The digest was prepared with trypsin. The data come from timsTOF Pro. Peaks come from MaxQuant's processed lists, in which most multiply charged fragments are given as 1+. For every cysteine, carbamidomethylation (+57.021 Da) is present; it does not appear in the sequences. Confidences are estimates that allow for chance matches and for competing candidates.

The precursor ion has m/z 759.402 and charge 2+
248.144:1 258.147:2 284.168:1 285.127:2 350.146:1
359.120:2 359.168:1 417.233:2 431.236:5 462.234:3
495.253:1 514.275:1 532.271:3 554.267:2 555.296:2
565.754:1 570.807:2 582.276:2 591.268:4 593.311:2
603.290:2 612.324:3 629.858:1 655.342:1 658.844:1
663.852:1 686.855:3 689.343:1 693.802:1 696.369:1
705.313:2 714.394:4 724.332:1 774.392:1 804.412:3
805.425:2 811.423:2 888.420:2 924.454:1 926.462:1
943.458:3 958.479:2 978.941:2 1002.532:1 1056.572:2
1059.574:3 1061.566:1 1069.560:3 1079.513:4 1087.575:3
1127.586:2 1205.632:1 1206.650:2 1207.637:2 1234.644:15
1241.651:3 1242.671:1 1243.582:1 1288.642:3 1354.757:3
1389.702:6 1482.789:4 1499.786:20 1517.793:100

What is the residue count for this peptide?
12 amino acid residues.

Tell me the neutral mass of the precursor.
That works out to 1516.789 Da: (m/z − 1.00728) × 2.

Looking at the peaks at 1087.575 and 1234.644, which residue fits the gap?
The interval measures 147.069 and matches phenylalanine (F), residue mass 147.068.

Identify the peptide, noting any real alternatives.
YLNAWRPSVFHK
P(correct): 99%

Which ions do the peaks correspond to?
m/z 284.168: y2
m/z 431.236: y3
m/z 462.234: b4
m/z 555.296: y9-H2O²⁺
m/z 612.324: y10-H2O²⁺
m/z 696.369: y6-H2O
m/z 714.394: y6
m/z 804.412: b6
m/z 1056.572: y8
m/z 1059.574: a9
m/z 1069.560: b9-H2O
m/z 1087.575: b9
m/z 1234.644: b10
m/z 1241.651: y10
m/z 1354.757: y11
m/z 1517.793: precursor

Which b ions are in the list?
b4, b6, b9 and b10.

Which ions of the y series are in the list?
y2, y3, y6, y8, y10 and y11.

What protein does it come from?
Tektin-5 (Tekt5, G5E8A8), residues 47 to 58.